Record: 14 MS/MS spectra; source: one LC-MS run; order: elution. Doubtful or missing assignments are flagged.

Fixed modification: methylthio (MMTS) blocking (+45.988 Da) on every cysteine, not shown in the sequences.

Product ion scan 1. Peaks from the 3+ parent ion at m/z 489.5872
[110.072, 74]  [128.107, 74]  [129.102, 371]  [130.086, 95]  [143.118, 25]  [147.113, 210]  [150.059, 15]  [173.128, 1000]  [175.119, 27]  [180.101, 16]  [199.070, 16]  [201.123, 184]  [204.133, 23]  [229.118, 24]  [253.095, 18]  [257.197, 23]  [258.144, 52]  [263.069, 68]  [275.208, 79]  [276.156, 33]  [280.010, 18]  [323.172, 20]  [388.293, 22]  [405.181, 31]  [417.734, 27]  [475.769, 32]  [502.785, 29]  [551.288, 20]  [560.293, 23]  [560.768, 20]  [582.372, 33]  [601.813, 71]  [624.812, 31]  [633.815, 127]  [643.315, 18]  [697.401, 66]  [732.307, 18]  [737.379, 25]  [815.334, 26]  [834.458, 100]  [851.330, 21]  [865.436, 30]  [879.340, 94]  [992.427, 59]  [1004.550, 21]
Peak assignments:
- a2, 173.13
- y1-H2O, 129.10
- y1, 147.11
- b2, 201.12
- y11^2, 633.82
- y7, 834.46
- y1-NH3, 130.09
- y2, 275.21
- immonium H, 110.07
- y11-CH4SO^2, 601.81
- int(M(ox)D), 263.07
- y6, 697.40
- y5, 582.37
- y11-H2O^2, 624.81
- y9^2, 502.79
- y7^2, 417.73
- y2-H2O, 257.20
- y10^2, 560.29
- y3, 388.29
- y9, 1004.55
- y10-H2O^2, 551.29
- int(HD), 253.10
Putative peptide: SIM(ox)DGIHDGHIKK 99%
Modified residues: oxidation on M3 | Precursor error: +3.4 ppm | Species: Saccharomyces cerevisiae | Observed mass: 1465.740 Da

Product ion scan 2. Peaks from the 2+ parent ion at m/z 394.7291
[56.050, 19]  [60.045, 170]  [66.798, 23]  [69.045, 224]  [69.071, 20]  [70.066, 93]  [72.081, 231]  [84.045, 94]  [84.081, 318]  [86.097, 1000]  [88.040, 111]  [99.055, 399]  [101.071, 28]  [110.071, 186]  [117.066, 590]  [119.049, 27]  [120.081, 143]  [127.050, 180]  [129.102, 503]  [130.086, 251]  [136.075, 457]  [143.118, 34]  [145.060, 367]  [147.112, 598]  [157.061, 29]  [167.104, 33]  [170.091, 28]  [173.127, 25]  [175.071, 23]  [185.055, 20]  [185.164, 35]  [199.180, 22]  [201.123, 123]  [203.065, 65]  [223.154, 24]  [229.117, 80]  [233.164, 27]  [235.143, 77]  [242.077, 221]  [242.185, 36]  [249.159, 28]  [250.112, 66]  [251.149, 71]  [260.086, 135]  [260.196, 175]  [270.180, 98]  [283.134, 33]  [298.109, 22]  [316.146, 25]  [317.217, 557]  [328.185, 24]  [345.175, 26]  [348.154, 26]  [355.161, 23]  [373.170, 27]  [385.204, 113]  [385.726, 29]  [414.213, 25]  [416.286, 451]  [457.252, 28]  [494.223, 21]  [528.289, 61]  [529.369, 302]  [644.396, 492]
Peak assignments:
- immonium L/I, 86.10
- y1, 147.11
- a2, 117.07
- y3, 317.22
- y1-H2O, 129.10
- y6, 644.40
- y4, 416.29
- b2, 145.06
- immonium K-NH3, 84.08
- y5, 529.37
- y1-NH3, 130.09
- immonium V, 72.08
- b3-H2O, 242.08
- b2-H2O, 127.05
- y2, 260.20
- immonium S, 60.05
- b3, 260.09
- int(DL-CO), 201.12
- int(DLVG), 385.20
- immonium D, 88.04
- int(LVG), 270.18
- int(DL), 229.12
- int(SD), 203.07
- y2-H2O, 242.19
- parent-H2O^2, 385.73
- b4, 373.17
- a4, 345.18
- int(DLV), 328.19
- b4-H2O, 355.16
- int(SD-CO), 175.07
- int(SD-H2O), 185.06
Putative peptide: GSDLVGLK 99%
Modified residues: none | Precursor error: -0.4 ppm | Species: Saccharomyces cerevisiae | Observed mass: 787.444 Da

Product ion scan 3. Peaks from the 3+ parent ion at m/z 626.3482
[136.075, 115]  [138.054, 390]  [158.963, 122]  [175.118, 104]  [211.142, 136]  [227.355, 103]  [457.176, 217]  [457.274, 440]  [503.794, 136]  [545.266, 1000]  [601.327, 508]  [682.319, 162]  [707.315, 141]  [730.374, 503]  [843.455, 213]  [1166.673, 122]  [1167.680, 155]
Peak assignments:
- y7, 601.33
- y8, 730.37
- y5, 457.27
- y9, 843.46
- y12 isotope, 1167.68
- y12, 1166.67
Putative peptide: AM(ox)QVHKPILLEGSPGVGK 90%
Modified residues: oxidation on M2 | Precursor error: -0.7 ppm | Species: Saccharomyces cerevisiae | Observed mass: 1876.023 Da

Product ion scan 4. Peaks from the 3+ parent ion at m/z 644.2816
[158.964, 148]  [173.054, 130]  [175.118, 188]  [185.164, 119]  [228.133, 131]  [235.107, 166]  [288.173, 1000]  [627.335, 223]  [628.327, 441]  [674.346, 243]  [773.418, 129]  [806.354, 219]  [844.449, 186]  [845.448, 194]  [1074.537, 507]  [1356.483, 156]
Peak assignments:
- y4^2, 288.17
- y12^2, 806.35
- y1, 175.12
- b11, 1356.48
- b2, 173.05
Putative peptide: GDFDEDENYRDFRPR 90%
Modified residues: none | Precursor error: -0.6 ppm | Species: Saccharomyces cerevisiae | Observed mass: 1929.823 Da

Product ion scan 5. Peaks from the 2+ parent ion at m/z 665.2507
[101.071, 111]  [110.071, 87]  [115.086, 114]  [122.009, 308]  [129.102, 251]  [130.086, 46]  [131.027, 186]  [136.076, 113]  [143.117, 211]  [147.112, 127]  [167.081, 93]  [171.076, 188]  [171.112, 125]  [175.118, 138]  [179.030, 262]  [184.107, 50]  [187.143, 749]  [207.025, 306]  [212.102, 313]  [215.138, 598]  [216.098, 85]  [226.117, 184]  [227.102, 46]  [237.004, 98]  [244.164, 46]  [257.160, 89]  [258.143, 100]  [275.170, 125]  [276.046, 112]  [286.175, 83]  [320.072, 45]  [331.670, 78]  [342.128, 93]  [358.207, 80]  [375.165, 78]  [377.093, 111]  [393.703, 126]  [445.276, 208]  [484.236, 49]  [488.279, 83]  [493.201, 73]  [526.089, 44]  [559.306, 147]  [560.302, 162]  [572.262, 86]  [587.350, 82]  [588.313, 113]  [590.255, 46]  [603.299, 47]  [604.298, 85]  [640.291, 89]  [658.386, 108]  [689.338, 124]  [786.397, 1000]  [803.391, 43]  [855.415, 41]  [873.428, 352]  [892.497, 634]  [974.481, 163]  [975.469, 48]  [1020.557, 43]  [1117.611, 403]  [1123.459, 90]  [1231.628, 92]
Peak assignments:
- y7, 786.40
- y8, 873.43
- b2, 207.03
- a2, 179.03
- y1-H2O, 129.10
- y4, 445.28
- y9, 974.48
- y5, 560.30
- y1, 147.11
- y7^2, 393.70
- y2, 275.17
- y6, 689.34
- immonium Q, 101.07
- y2-NH3, 258.14
- int(PED), 342.13
- y2-H2O, 257.16
- int(PEDGLQ), 640.29
- y1-NH3, 130.09
- b5-H2O, 526.09
- y8-H2O, 855.42
Putative peptide: GCCTSPEDGLQK 99%
Modified residues: only the fixed ones | Precursor error: -0.1 ppm | Species: Saccharomyces cerevisiae | Observed mass: 1328.487 Da

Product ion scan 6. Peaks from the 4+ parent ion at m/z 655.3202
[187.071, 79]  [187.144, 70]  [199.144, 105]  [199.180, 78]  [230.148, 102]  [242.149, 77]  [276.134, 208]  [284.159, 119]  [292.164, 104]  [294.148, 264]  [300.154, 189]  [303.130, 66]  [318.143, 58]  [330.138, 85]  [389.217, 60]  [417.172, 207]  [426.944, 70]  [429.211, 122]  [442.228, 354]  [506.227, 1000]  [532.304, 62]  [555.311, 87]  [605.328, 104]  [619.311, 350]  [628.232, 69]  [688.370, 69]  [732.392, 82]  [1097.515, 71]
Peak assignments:
- y4, 506.23
- y4-CH4SO, 442.23
- y5, 619.31
- y2, 294.15
- y2-H2O, 276.13
- b2, 199.14
- int(YK), 292.16
- b5, 605.33
- y2-CH4SO, 230.15
- y5-CH4SO, 555.31
- y6, 732.39
- b9, 1097.52
Putative peptide: VVYKDFSEENKDDGFLILPDM(ox)K 90%
Modified residues: oxidation on M21 | Precursor error: -4.0 ppm | Species: Saccharomyces cerevisiae | Observed mass: 2617.252 Da

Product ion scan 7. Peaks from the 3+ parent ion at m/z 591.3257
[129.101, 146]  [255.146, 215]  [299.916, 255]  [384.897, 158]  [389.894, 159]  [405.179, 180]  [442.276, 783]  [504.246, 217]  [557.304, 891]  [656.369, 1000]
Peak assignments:
- y6, 656.37
- y5, 557.30
- y4, 442.28
- b5, 504.25
- y2-NH3, 255.15
- b4, 405.18
Putative peptide: VTM(ox)GVITGDILVDGIPR 90%
Modified residues: oxidation on M3 | Precursor error: +0.2 ppm | Species: Saccharomyces cerevisiae | Observed mass: 1770.955 Da

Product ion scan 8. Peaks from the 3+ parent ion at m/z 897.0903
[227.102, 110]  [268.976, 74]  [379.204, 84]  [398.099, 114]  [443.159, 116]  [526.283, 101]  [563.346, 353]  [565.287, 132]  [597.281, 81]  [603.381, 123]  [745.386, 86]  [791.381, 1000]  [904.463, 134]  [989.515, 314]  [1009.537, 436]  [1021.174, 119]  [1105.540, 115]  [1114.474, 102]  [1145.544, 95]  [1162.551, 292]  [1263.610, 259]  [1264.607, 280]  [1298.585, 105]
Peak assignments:
- y6, 791.38
- y10, 1162.55
- y11 isotope, 1264.61
- y11, 1263.61
- y7, 904.46
- y4, 565.29
- y9, 1105.54
- int(PE), 227.10
- b11, 1298.59
- b9, 1114.47
- y10-NH3, 1145.54
- b6, 745.39
- y3, 379.20
Putative peptide: IKNLEM(ox)GCYLAQTGNSLPEWGFR 90%
Modified residues: oxidation on M6 | Precursor error: -0.3 ppm | Species: Saccharomyces cerevisiae | Observed mass: 2688.249 Da

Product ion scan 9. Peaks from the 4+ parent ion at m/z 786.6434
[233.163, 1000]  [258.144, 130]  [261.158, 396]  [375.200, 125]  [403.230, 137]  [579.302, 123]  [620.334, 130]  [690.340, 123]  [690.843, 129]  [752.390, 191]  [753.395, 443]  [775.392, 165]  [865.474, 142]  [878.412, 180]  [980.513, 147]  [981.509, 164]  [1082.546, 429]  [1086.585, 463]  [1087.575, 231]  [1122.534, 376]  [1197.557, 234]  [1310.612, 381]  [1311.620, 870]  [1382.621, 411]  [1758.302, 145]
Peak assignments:
- b12, 1382.62
- y9, 1122.53
- y7, 878.41
- y14^2, 775.39
- y12^2 isotope, 690.84
- y12^2, 690.34
Putative peptide: YAQIEHPEEVADLVGISAVMIQDM(ox)QGKR 60%
Observed mass: 3142.544 Da

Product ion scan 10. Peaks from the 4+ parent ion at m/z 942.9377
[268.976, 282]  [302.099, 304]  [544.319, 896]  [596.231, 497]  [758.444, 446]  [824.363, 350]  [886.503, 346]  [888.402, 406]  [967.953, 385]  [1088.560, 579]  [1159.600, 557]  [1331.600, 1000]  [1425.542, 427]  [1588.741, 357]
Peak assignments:
- y5, 544.32
- y10, 1088.56
- y11, 1159.60
- b5, 596.23
- y7, 758.44
- b13, 1425.54
- y8, 886.50
- int(DEG), 302.10
Putative peptide: AM(ox)DYVLDDNADEGLALLDESDAKEASDQTINALAR 60%
Observed mass: 3767.722 Da

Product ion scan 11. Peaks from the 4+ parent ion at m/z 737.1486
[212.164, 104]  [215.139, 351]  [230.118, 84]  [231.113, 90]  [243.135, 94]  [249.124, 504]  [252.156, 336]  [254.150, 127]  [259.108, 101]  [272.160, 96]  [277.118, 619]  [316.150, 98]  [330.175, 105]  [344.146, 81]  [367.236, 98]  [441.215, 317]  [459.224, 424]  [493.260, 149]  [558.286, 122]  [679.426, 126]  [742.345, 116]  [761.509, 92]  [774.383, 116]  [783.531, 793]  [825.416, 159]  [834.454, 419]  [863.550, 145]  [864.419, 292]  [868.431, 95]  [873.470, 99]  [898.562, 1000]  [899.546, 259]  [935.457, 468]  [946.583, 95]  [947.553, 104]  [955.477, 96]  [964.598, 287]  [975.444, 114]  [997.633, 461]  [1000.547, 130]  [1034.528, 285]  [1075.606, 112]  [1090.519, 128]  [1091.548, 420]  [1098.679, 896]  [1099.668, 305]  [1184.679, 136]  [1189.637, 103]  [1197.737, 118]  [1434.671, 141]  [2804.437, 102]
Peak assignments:
- y9, 935.46
- y9-H2O^2, 459.22
- y11, 1091.55
- y8, 864.42
- b10, 964.60
- y10, 1034.53
- y5, 493.26
- b9, 863.55
- y14, 1434.67
- b12, 1184.68
- int(GLT-H2O), 254.15
- b7, 679.43
- y15^2, 774.38
- b10-NH3, 947.55
- int(GLT), 272.16
- b10-H2O, 946.58
- int(IDD), 344.15
Putative peptide: IAPLRGALATYGLTIDDLGVASFHGTSTK 90%
Modified residues: none | Precursor error: -0.2 ppm | Species: Saccharomyces cerevisiae | Observed mass: 2944.565 Da

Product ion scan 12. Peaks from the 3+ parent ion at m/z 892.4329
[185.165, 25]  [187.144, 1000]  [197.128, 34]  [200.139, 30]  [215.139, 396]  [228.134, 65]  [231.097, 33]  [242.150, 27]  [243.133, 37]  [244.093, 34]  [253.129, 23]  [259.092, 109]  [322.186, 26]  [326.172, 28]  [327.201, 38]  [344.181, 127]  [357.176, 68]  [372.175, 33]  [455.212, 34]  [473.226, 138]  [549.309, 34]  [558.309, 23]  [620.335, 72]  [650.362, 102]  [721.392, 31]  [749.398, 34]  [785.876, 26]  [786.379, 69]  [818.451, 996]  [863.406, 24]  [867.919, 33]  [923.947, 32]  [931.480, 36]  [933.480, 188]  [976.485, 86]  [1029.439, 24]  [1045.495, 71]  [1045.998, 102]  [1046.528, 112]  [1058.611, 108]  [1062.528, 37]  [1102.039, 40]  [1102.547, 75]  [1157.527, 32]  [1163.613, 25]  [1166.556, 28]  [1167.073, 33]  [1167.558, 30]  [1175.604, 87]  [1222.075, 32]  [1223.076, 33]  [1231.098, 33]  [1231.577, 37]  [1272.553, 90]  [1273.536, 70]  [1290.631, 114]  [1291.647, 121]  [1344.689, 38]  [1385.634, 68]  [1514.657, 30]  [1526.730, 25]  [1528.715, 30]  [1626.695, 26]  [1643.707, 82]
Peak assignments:
- y7, 818.45
- y8, 933.48
- int(TLEE), 473.23
- int(TLE), 344.18
- y11, 1290.63
- y5, 650.36
- y10, 1175.60
- int(EIN), 357.18
- b10-NH3, 1231.58
- int(EIDP), 455.21
- y4, 549.31
- int(LEE), 372.18
- y6, 721.39
- int(IDP), 326.17
- y2, 322.19
- b14-NH3^2, 863.41
Putative peptide: KTLEEINEQYHDEIDPATLNFR 90%
Modified residues: none | Precursor error: -4.0 ppm | Species: Saccharomyces cerevisiae | Observed mass: 2674.277 Da

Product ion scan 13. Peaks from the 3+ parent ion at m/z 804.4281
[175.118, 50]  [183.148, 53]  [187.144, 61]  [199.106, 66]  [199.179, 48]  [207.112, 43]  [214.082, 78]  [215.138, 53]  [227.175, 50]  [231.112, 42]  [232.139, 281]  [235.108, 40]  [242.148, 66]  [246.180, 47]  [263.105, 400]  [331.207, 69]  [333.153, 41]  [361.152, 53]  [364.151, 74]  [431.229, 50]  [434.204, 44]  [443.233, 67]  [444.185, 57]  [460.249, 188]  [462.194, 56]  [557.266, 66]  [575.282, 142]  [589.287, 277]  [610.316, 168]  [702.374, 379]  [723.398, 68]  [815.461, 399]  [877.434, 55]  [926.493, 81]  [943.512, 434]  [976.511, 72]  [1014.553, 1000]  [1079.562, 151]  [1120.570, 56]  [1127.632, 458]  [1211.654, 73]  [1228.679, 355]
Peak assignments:
- y14-H2O^2, 815.46
- y5, 610.32
- y9, 1079.56
- b5-NH3, 575.28
- b9, 976.51
- y6, 723.40
- b8, 877.43
- y2, 246.18
Putative peptide: KVSNYDGLVKDINEILSNYVK 90%
Modified residues: none | Precursor error: -4.9 ppm | Species: Saccharomyces cerevisiae | Observed mass: 2410.262 Da

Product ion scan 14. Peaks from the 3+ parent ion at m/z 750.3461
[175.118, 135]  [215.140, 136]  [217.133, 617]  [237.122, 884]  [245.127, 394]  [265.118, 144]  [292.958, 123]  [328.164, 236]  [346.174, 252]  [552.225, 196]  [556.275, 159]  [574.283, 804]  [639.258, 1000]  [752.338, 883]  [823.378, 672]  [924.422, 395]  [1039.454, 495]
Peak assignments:
- y5, 639.26
- a2, 237.12
- y6, 752.34
- int(PFTLD), 574.28
- y7, 823.38
- int(PF-CO), 217.13
- y9, 1039.45
- y8, 924.42
- int(PF), 245.13
- int(PFT), 346.17
- int(PFT-H2O), 328.16
- y4, 552.23
- b2, 265.12
- int(TL), 215.14
- y1, 175.12
Putative peptide: TYPFTLDPFQDTAISCIDR 90%
Modified residues: only the fixed ones | Precursor error: -0.7 ppm | Species: Saccharomyces cerevisiae | Observed mass: 2248.016 Da

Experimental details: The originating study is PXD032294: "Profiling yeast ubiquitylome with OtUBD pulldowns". The sample was prepared from Saccharomyces cerevisiae. The study tests an affinity resin built from a high-affinity ubiquitin-binding domain (OtUBD) for enriching ubiquitylated proteins from budding yeast lysates. One experiment compares OtUBD resin with a control resin under native and denaturing lysis. A second compares OtUBD-enriched ubiquitylomes of wild-type yeast with E3 ligase deletion strains (bre1Δ, pib1Δ) by label-free quantitation. Conditions of this sample: material: whole cell lysate, affinity pulldown eluate; medium: YPD; time: mid-exponential phase. Digestion of the proteins employed trypsin. For these measurements the instrument was Q Exactive.